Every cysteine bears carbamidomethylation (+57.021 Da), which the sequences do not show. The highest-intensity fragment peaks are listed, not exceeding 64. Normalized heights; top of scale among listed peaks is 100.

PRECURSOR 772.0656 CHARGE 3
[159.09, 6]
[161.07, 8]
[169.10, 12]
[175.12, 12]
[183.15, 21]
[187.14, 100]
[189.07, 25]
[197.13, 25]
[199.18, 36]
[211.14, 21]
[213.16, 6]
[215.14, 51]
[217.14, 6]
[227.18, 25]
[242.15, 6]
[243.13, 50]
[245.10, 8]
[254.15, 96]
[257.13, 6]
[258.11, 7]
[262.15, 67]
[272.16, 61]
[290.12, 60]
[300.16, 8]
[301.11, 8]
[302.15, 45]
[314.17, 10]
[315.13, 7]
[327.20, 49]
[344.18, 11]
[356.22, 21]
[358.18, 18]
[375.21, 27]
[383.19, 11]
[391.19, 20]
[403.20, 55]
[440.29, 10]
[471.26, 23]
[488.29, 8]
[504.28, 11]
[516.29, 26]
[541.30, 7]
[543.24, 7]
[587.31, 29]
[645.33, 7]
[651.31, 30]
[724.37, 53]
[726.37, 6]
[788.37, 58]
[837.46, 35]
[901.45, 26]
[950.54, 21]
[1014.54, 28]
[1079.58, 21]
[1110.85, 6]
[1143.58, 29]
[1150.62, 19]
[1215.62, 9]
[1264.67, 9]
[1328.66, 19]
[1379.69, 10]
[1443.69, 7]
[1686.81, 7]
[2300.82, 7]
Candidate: ITGMLLEIDNAELLHM[+15.9949]LESR
Conf.: high
Chemical formula: C99H168N26O33S2
Monoisotopic mass: 2313.1709 Da
Precursor error: +1.8 ppm
Bonds covered: 15 of 19
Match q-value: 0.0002
Measured neutral mass: 2313.175 Da
Residues whose order the peaks leave open: I1-T2, L6-I8, N10-A11
Marked peaks: 175.12 is y1, 262.15 is y2, 391.19 is y3, 504.28 is y4, 651.31 is y5, 788.37 is y6, 901.45 is y7, 1014.54 is y8, 1143.58 is y9, 1328.66 is y11, 1443.69 is y12, 215.14 is b2, 272.16 is b3, 403.20 is b4, 516.29 is b5, 587.31 is y5-CH4SO, 724.37 is y6-CH4SO, 837.46 is y7-CH4SO, 950.54 is y8-CH4SO, 1079.58 is y9-CH4SO, 1150.62 is y10-CH4SO, 1264.67 is y11-CH4SO, 1379.69 is y12-CH4SO, 197.13 is b2-H2O, 254.15 is b3-H2O, 187.14 is a2, 375.21 is a4, 488.29 is a5, 161.07 is internal-GM-CO, 189.07 is internal-GM, 199.18 is internal-LL-CO, 227.18 is internal-LL, 243.13 is internal-LE, 290.12 is internal-TGM, 301.11 is internal-DNA, 302.15 is internal-GML, 314.17 is internal-AEL, 315.13 is internal-NAE, 356.22 is internal-LLE

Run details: Protease used: trypsin. The measurements were made on Q Exactive.